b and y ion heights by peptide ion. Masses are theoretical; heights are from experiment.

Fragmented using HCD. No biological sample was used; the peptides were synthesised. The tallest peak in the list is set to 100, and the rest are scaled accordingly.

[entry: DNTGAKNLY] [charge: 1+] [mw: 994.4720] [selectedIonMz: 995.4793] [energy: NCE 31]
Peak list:
230.08 25 = b2
331.12 16 = b3
388.15 46 = b4
409.21 6 = y3
459.18 69 = b5
537.30 67 = y4
587.28 18 = b6
608.34 11 = y5
665.36 12 = y6
701.32 100 = b7
766.41 12 = y7
814.41 67 = b8
880.45 12 = y8

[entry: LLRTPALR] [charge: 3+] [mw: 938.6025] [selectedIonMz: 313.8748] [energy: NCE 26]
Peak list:
175.12 5 = y1
228.65 2 = y4²⁺
288.20 6 = y2
291.19 1 = b5²⁺
357.22 23 = y6²⁺
359.24 7 = y3
383.28 2 = b3
413.77 100 = y7²⁺
456.29 6 = y4
484.32 3 = b4
557.34 3 = y5
652.41 2 = b6

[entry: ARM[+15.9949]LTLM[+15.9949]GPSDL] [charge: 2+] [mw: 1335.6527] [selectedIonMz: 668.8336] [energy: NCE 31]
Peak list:
132.10 11 = y1
228.15 5 = b2
247.13 15 = y2
334.16 3 = y3
375.18 6 = b3
425.22 30 = b7²⁺
431.21 38 = y4
453.73 13 = b8²⁺
488.24 51 = y5
502.26 6 = b9²⁺
545.77 5 = b10²⁺
589.31 33 = b5
603.29 16 = b11²⁺
635.27 20 = y6
702.40 53 = b6
748.35 6 = y7
849.43 100 = b7
906.45 55 = b8
1090.54 8 = b10
1109.52 2 = y10
1205.57 13 = b11

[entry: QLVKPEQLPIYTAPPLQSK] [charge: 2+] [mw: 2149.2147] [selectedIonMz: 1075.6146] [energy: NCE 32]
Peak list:
147.11 3 = y1
234.14 5 = y2
242.15 24 = b2
341.22 21 = b3
362.20 3 = y3
572.34 14 = y5
669.39 100 = y6
695.41 3 = b6
740.43 12 = y7
741.42 5 = b13²⁺
823.47 2 = b7
841.48 9 = y8
905.51 5 = y16²⁺
936.55 5 = b8
1004.54 6 = y9
1146.69 3 = b10
1214.68 24 = y11
1327.76 3 = y12
1481.84 5 = b13
1681.92 17 = y15

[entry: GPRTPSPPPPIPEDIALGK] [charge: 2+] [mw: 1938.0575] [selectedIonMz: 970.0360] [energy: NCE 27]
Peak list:
147.11 10 = y1
204.13 36 = y2
311.18 14 = b3
317.22 43 = y3
388.26 41 = y4
412.23 18 = b4
501.34 54 = y5
596.32 58 = b6
616.37 12 = y6
693.37 8 = b7
719.87 25 = b14²⁺
776.41 24 = b15²⁺
790.42 16 = b8
811.93 51 = b16²⁺
842.46 97 = y8
868.47 70 = b17²⁺
887.47 8 = b9
893.00 17 = y17²⁺
896.98 38 = b18²⁺
1097.61 100 = b11
1149.65 14 = y11
1246.70 19 = y12
1323.71 13 = b13
1343.76 41 = y13
1438.73 47 = b14
1551.82 18 = b15
1622.85 20 = b16
1735.94 11 = b17